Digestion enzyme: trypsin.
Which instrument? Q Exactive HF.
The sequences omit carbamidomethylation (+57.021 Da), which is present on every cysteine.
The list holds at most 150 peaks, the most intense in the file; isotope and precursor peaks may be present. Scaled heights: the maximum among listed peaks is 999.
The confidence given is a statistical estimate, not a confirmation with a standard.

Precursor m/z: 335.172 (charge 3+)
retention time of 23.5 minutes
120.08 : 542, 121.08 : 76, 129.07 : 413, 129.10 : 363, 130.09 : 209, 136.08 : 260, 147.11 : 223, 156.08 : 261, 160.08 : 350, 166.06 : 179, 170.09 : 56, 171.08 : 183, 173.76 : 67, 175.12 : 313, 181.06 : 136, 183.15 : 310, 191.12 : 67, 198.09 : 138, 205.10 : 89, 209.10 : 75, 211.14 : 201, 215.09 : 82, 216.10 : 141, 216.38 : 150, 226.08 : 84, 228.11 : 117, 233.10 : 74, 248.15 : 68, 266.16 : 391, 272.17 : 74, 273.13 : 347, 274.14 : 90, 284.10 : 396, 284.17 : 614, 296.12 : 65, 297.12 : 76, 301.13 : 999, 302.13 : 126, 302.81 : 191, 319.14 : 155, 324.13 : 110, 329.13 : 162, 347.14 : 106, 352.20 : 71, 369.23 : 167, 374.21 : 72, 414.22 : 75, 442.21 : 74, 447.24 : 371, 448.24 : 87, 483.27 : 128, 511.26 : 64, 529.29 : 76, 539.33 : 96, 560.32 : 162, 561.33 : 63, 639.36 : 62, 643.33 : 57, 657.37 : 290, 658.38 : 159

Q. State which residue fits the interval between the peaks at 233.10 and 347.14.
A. The gap is 114.04, which matches asparagine (N), residue mass 114.04.

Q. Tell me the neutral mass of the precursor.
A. That works out to 1002.494 Da: (m/z − 1.00728) × 3.

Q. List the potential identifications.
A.
1. MTNPLYHK 0.99

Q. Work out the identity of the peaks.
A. 147.11 y1, 284.17 y2, 447.24 y3, 560.32 y4, 657.37 y5, 233.10 b2, 347.14 b3, 129.10 y1-H2O, 130.09 y1-NH3, 266.16 y2-H2O, 215.09 b2-H2O, 329.13 b3-H2O, 205.10 a2, 319.14 a3, 414.22 internal LYH, 511.26 internal PLYH, 136.08 Imm-Y, 448.24 y3 isotope, 561.33 y4 isotope